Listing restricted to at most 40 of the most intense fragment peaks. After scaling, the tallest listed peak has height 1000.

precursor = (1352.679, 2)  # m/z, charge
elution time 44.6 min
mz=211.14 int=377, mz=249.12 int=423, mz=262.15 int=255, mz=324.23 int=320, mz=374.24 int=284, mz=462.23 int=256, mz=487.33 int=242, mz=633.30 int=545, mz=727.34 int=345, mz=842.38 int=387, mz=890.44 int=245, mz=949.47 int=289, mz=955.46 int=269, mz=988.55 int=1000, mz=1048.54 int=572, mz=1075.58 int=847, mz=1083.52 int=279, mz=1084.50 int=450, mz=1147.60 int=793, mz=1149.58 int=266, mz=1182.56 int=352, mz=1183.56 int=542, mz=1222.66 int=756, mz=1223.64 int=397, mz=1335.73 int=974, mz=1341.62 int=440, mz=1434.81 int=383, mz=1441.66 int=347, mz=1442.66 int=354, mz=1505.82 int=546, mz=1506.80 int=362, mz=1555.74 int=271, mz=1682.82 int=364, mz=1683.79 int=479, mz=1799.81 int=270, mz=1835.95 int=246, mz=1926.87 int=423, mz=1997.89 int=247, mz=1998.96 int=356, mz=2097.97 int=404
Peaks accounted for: 374.24 (y3), 487.33 (y4), 988.55 (y8), 1075.58 (y9), 1222.66 (y10), 1335.73 (y11), 1434.81 (y12), 1505.82 (y13), 1835.95 (y16), 249.12 (b2), 1084.50 (b10)
Best hit: TFLGTGEYTNDAVIFSPFEQINIK
Assignment confidence: 90%
Lower-ranked matches: none
Theoretical neutral mass: 2703.3432 Da
Observed mass: 2703.343 Da
Stretches of unproven order: T1-F2, L3-Y8, T9-N10, P17-Q20, N22-K24

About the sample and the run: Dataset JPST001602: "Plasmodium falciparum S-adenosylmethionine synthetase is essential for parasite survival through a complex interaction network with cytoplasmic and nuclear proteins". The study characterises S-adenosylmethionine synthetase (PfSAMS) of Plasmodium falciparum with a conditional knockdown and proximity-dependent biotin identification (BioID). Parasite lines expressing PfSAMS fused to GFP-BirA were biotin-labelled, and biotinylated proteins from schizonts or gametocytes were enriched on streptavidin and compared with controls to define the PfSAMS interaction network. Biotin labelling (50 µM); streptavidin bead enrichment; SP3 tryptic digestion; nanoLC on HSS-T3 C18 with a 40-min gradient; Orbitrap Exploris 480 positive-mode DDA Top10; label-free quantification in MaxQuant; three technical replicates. Experimental condition: organism: Plasmodium falciparum; strain: NF54; extract: streptavidin pull-down of biotinylated proteins; method: nanoLC-MS/MS Orbitrap Exploris 480 DDA positive mode. Digestion was done with trypsin. Which fragmentation method? HCD.